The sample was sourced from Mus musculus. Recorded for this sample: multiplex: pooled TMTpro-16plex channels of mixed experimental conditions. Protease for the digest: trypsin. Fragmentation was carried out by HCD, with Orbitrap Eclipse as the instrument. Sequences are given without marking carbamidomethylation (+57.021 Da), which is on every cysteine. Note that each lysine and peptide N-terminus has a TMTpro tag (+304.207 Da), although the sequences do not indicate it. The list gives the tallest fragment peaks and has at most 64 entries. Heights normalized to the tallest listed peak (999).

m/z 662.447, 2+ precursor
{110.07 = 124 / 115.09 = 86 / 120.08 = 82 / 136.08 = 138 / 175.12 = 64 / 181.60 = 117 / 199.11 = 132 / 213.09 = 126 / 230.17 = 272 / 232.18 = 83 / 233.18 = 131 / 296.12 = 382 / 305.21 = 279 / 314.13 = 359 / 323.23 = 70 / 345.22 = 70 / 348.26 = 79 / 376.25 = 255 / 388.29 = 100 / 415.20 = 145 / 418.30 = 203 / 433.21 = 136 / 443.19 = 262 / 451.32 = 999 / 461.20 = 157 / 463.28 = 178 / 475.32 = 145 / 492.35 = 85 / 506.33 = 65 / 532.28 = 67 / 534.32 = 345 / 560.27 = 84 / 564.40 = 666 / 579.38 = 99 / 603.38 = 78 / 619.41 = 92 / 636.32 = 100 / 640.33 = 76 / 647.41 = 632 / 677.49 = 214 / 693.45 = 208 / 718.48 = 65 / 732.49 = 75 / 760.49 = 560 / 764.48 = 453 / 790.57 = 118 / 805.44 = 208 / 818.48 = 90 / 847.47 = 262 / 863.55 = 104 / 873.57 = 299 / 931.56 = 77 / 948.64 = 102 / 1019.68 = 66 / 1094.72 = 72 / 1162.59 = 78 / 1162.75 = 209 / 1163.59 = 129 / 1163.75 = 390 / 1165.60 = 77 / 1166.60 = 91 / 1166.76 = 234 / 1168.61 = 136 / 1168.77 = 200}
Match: ASALIIK
Estimated confidence: 99%
Modifications: only the fixed ones
Chemical formula: C49[13C]14H112N10[15N]4O15
Calculated monoisotopic mass: 1322.8783 Da
Intensity explained: 41%
Backbone bonds with an ion: 6 of 6
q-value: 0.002
Neutral mass: 1322.879 Da
Specificity: one end was not made by the enzyme
Order taken from the database: none
Peak annotations:
{110.07 = 124 [none] / 115.09 = 86 [none] / 120.08 = 82 [none] / 136.08 = 138 [none] / 175.12 = 64 [none] / 181.60 = 117 [none] / 199.11 = 132 [none] / 213.09 = 126 [none] / 230.17 = 272 [none] / 232.18 = 83 [none] / 233.18 = 131 [none] / 296.12 = 382 [none] / 305.21 = 279 [whole tag] / 314.13 = 359 [none] / 323.23 = 70 [none] / 345.22 = 70 [none] / 348.26 = 79 [a1] / 376.25 = 255 [b1] / 388.29 = 100 [none] / 415.20 = 145 [none] / 418.30 = 203 [none] / 433.21 = 136 [none] / 443.19 = 262 [none] / 451.32 = 999 [y1] / 461.20 = 157 [none] / 463.28 = 178 [b2] / 475.32 = 145 [none] / 492.35 = 85 [none] / 506.33 = 65 [a3] / 532.28 = 67 [none] / 534.32 = 345 [b3] / 560.27 = 84 [none] / 564.40 = 666 [y2] / 579.38 = 99 [none] / 603.38 = 78 [none] / 619.41 = 92 [a4] / 636.32 = 100 [none] / 640.33 = 76 [none] / 647.41 = 632 [b4] / 677.49 = 214 [y3] / 693.45 = 208 [none] / 718.48 = 65 [none] / 732.49 = 75 [a5] / 760.49 = 560 [b5] / 764.48 = 453 [none] / 790.57 = 118 [y4] / 805.44 = 208 [none] / 818.48 = 90 [none] / 847.47 = 262 [none] / 863.55 = 104 [none] / 873.57 = 299 [b6] / 931.56 = 77 [none] / 948.64 = 102 [y6] / 1019.68 = 66 [none] / 1094.72 = 72 [none] / 1162.59 = 78 [none] / 1162.75 = 209 [none] / 1163.59 = 129 [none] / 1163.75 = 390 [none] / 1165.60 = 77 [none] / 1166.60 = 91 [none] / 1166.76 = 234 [none] / 1168.61 = 136 [none] / 1168.77 = 200 [none]}